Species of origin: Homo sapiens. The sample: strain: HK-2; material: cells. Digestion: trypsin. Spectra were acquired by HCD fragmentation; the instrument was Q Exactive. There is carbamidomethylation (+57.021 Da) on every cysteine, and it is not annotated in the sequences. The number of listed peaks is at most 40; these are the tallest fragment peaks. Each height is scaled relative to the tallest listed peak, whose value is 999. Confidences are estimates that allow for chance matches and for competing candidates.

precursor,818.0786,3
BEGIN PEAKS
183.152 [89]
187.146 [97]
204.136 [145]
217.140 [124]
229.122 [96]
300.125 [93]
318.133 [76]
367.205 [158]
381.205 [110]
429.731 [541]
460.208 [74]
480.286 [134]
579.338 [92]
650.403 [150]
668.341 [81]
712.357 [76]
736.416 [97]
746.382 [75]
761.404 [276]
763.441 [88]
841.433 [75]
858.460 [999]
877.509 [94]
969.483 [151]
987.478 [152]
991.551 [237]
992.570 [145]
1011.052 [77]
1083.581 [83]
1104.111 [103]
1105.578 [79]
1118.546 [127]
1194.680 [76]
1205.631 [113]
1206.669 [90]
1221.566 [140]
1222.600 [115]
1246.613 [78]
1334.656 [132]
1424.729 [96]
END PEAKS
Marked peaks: 761.404 = y6 | 381.205 = y6(2+) | 858.460 = y7 | 429.731 = y7(2+) | 987.478 = y8 | 1118.546 = y9 | 460.208 = b5 | 1221.566 = b12 | 1334.656 = b13 | 841.433 = y7-NH3 | 969.483 = y8-H2O | 229.122 = int(DI)
Match: LGSSDILNYSGNLMEPPFQNQK
Confidence in the match: very likely
Modified residues: none
Calculated mass: 2451.1740 Da
Precursor mass error: +16.3 ppm
Matched intensity: 49%
Cleavages seen: 6 of 21
Source protein: Thioredoxin domain-containing protein 9 (TXNDC9, O14530)
Protein positions: 179-200
Order not fixed by the main ion series: L1-D5, I6-N12, P17-K22